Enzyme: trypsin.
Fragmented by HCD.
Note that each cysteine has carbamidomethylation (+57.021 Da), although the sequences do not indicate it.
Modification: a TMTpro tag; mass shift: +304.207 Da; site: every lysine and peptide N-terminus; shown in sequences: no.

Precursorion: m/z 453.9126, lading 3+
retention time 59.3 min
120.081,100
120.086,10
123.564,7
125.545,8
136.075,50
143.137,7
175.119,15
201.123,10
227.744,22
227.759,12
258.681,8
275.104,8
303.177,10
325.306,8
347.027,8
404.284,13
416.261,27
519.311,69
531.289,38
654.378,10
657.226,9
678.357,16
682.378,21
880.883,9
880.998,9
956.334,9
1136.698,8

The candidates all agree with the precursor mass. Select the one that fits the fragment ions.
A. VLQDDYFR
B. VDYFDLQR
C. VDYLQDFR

B
The matched b and y ions number 2 for A, 8 for B and 5 for C.

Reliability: secure, 99%
What each peak is:
ion	m/z
y1+	175.12
y2+	303.18
y3+	416.26
y4+	531.29
y5+	678.36
b1+	404.28
b2+	519.31
b3+	682.38
a3+	654.38
imm(F)	120.08
imm(Y)	136.08